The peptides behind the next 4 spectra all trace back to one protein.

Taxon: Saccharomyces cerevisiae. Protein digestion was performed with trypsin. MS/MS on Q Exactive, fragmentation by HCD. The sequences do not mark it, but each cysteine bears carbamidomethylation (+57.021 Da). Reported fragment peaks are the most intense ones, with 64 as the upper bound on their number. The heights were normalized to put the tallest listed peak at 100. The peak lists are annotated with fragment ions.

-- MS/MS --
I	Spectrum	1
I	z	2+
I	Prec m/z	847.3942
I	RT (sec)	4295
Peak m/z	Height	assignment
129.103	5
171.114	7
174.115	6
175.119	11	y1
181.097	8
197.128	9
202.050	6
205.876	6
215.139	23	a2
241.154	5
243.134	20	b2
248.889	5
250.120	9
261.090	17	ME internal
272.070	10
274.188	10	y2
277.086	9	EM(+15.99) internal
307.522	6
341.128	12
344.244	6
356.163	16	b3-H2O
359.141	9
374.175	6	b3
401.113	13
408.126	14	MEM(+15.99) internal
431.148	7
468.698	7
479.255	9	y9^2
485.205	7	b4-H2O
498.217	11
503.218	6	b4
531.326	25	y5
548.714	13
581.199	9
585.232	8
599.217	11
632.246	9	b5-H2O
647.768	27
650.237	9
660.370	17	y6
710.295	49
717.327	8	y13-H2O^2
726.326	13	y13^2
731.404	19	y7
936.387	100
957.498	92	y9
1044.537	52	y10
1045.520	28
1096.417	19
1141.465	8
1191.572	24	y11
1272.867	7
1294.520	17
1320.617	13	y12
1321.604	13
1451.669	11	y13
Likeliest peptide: EIMEM(+15.99)SPEAEGTVVR
How sure: very strong

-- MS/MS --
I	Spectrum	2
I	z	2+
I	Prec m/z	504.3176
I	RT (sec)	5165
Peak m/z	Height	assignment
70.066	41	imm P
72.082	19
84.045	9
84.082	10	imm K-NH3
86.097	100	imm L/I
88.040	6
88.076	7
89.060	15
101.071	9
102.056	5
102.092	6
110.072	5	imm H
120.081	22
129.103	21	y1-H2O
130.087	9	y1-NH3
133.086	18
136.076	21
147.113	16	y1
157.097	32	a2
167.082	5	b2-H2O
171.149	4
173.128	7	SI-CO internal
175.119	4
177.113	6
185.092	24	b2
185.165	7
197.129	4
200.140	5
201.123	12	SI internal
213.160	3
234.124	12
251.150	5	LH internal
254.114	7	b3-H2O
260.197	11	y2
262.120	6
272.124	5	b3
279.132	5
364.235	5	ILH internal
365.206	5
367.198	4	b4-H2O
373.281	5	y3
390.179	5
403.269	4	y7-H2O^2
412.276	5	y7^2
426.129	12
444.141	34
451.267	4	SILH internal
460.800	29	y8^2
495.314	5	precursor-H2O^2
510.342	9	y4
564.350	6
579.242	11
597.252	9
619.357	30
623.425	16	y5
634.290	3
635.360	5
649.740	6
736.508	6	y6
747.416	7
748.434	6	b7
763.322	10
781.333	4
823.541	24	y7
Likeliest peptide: SPSILHILK
How sure: very strong

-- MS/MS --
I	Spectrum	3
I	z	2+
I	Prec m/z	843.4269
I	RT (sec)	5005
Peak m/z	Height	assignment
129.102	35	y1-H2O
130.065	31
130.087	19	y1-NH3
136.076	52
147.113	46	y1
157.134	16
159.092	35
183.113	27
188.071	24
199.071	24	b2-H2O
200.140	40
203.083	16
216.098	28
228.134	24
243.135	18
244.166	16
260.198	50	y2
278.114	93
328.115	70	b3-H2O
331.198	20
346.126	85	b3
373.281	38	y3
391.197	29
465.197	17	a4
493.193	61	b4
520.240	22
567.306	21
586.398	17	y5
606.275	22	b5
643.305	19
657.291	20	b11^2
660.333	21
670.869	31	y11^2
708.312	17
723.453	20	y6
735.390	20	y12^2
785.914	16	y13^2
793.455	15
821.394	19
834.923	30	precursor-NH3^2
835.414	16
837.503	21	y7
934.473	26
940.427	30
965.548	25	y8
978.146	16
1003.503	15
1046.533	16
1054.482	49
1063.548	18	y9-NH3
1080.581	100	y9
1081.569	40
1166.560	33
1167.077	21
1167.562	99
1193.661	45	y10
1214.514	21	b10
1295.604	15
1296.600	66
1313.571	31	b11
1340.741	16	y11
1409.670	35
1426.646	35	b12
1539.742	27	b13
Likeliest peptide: DTEFIDQNHNVLLK
How sure: very strong

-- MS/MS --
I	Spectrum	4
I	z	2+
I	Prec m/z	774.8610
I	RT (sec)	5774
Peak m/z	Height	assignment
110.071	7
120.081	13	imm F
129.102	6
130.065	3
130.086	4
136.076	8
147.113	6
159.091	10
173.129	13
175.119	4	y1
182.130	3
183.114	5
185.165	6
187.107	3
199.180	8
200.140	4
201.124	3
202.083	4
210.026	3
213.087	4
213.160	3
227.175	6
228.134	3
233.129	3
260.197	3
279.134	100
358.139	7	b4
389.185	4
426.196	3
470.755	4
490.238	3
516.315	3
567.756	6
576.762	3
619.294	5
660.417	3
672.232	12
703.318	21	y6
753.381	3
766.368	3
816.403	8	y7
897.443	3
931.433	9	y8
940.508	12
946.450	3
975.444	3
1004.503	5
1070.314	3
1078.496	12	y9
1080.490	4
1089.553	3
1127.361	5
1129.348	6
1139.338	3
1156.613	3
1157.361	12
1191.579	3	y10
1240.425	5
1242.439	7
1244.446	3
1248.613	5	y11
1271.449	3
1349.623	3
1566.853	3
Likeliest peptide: DGQGLFDIPEGMNR
How sure: very strong

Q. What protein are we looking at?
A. Antiviral helicase SKI2 (SKI2, P35207).

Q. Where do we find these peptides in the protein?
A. DGQGLFDIPEGMNR (189-202), SPSILHILK (892-900), DTEFIDQNHNVLLK (1101-1114), EIMEMSPEAEGTVVR (1226-1240).

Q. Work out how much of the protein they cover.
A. 4% of the protein: 52 of 1287 residues.